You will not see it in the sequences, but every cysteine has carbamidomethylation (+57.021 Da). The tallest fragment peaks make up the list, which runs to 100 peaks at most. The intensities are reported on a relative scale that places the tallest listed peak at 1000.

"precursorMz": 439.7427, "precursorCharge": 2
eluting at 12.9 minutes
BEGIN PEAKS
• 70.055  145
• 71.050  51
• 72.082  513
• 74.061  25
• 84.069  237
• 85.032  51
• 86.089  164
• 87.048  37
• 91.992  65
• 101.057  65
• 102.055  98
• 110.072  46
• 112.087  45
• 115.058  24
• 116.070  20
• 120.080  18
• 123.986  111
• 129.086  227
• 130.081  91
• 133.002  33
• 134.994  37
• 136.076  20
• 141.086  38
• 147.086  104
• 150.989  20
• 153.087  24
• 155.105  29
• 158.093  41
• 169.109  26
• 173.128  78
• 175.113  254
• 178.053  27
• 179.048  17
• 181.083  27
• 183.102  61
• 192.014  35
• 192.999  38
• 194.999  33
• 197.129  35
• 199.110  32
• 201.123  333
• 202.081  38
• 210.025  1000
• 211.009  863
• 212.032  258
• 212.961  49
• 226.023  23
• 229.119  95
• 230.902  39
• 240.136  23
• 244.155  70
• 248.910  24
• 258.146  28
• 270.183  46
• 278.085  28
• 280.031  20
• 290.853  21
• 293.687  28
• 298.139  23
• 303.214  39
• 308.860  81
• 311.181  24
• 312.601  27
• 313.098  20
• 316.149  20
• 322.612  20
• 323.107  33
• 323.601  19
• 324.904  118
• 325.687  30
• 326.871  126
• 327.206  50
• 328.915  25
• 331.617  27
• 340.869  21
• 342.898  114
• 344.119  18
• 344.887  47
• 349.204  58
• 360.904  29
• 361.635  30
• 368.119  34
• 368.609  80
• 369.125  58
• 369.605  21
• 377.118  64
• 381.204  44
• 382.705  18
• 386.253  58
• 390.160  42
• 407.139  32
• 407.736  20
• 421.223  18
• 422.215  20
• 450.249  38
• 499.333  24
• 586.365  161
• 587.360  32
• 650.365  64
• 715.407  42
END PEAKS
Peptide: VESIM(ox)KR [probable, 95%]
Modified residues: oxidation on M5
Precursor error: +1.9 ppm
Share of listed intensity explained: 21%
Backbone bonds with an ion: 4 of 6
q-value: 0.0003
Residues the ladder does not order: V1-E2, K6-R7
Peak annotations:
72.082,imm. V
102.055,imm. E
112.087,imm. R-NH3
158.093,y1-NH3
201.123,a2
229.119,b2
293.687,y5-CH4SO²⁺
298.139,b3-H2O
303.214,y2
316.149,b3
325.687,y5²⁺
381.204,y6-H2O²⁺
386.253,y3-CH4SO
450.249,y3
499.333,y4-CH4SO
586.365,y5-CH4SO
650.365,y5
715.407,y6-CH4SO

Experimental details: The sample was prepared from Mus musculus. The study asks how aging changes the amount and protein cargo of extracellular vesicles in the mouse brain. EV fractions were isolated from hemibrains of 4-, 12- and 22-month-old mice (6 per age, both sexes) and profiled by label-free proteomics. Experimental condition: strain: C57BL/6J; material: brain extracellular vesicles. Enzyme used for proteolysis: trypsin. Mass spectrometer used: Q Exactive HF.